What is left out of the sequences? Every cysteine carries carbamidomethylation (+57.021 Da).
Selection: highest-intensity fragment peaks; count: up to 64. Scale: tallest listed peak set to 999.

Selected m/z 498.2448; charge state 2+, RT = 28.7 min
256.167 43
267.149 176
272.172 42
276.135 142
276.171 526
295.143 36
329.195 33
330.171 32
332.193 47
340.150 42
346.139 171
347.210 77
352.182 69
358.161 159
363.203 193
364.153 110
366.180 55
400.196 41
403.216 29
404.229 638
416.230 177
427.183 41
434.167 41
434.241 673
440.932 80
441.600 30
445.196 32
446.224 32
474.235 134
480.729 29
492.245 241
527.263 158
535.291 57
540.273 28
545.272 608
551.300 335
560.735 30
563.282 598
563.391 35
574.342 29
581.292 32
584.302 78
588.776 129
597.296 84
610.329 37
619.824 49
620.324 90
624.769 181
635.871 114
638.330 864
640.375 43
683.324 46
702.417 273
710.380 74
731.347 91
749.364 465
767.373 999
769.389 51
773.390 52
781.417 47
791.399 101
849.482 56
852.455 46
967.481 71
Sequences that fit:
#1 DLESFKAW, confident, 99%
Molecular formula: C47H66N10O14 | Calculated mass: 994.4760 Da | Precursor mass error: -1.0 ppm | Protein: Uncharacterized protein (MXAN_2454, Q1D9J9) | Position in protein: 175-182 | Order not shown by the fragments: D1-L2
Peak assignments:
256.167 43 ?
267.149 176 ?
272.172 42 ?
276.135 142 y2
276.171 526 ?
295.143 36 ?
329.195 33 ?
330.171 32 ?
332.193 47 ?
340.150 42 b3-H2O
346.139 171 internal-ESF-H2O
347.210 77 internal-FKA
352.182 69 ?
358.161 159 b3
363.203 193 internal-SFK
364.153 110 internal-ESF
366.180 55 ?
400.196 41 ?
403.216 29 ?
404.229 638 y3
416.230 177 ?
427.183 41 b4-H2O
434.167 41 ?
434.241 673 internal-SFKA
440.932 80 ?
441.600 30 ?
445.196 32 b4
446.224 32 ?
474.235 134 ?
480.729 29 ?
492.245 241 internal-ESFK
527.263 158 ?
535.291 57 ?
540.273 28 ?
545.272 608 ?
551.300 335 y4
560.735 30 ?
563.282 598 ?
563.391 35 ?
574.342 29 ?
581.292 32 ?
584.302 78 ?
588.776 129 ?
597.296 84 ?
610.329 37 ?
619.824 49 ?
620.324 90 y5-H2O
624.769 181 ?
635.871 114 ?
638.330 864 y5
640.375 43 ?
683.324 46 ?
702.417 273 ?
710.380 74 ?
731.347 91 ?
749.364 465 y6-H2O
767.373 999 y6
769.389 51 ?
773.390 52 b7-H2O
781.417 47 ?
791.399 101 b7
849.482 56 ?
852.455 46 ?
967.481 71 ?

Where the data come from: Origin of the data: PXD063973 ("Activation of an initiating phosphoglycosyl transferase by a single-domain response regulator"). This one is from Myxococcus xanthus DK 1622. The sample: strain: DK1622 background; material: cells. Digestion enzyme: trypsin. Spectra were acquired by HCD fragmentation; the instrument was Orbitrap Exploris 480.